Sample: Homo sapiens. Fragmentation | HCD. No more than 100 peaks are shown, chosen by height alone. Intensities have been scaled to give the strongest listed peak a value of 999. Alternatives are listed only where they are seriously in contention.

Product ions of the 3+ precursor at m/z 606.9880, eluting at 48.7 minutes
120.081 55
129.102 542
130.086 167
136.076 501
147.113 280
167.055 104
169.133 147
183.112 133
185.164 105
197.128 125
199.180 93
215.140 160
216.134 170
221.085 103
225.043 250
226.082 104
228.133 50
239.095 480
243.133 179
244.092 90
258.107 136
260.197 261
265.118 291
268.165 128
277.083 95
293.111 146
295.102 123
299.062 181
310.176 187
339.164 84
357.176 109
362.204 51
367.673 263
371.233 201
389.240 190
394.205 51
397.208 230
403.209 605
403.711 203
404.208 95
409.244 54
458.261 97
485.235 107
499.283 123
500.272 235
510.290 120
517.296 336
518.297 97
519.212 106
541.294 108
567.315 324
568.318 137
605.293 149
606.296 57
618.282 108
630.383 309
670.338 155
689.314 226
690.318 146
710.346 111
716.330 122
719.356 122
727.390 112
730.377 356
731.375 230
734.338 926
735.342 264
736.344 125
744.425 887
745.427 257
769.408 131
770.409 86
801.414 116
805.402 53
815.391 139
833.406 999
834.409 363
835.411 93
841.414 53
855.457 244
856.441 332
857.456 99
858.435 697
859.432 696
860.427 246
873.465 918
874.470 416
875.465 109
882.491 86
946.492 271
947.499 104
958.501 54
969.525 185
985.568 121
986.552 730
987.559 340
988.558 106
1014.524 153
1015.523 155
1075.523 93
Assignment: SKLEM[Oxidation]EVLENLQELK
Assignment confidence: 0.99
Also possible: none
Modified residues: oxidation on M5; Cleavages seen: 12 of 14; Species: Homo sapiens; Order not shown by the fragments: S1-K2, L3-E4
What each peak is: 129.102 = y1-H2O, 130.086 = y1-NH3, 147.113 = y1, 215.140 = internal LE-CO, 216.134 = b2, 226.082 = internal EN-H2O, 228.133 = internal NL, 243.133 = internal LE, 244.092 = internal EN, 258.107 = internal QE, 260.197 = y2, 277.083 = internal EM[Oxidation], 339.164 = internal LEN-H2O, 357.176 = internal LEN, 367.673 = b6++, 371.233 = y3-H2O, 389.240 = y3, 458.261 = b4, 485.235 = internal ENLQ, 499.283 = y4-H2O, 500.272 = y4-NH3, 517.296 = y4, 518.297 = y4 iso1, 519.212 = internal LEM[Oxidation]E, 541.294 = b5-CH4SO, 605.293 = b5, 606.296 = b5 iso1, 630.383 = y5, 670.338 = b6-CH4SO, 716.330 = b6-H2O, 734.338 = b6, 735.342 = b6 iso1, 736.344 = b6 iso2, 744.425 = y6, 745.427 = y6 iso1, 769.408 = b7-CH4SO, 770.409 = b7-CH4SO iso1, 815.391 = b7-H2O, 833.406 = b7, 834.409 = b7 iso1, 835.411 = b7 iso2, 855.457 = y7-H2O, 856.441 = y7-NH3, 857.456 = y14-H2O++, 873.465 = y7, 874.470 = y7 iso1, 875.465 = y7 iso2, 882.491 = b8-CH4SO, 946.492 = b8, 947.499 = b8 iso1, 969.525 = y8-NH3, 986.552 = y8, 987.559 = y8 iso1, 988.558 = y8 iso2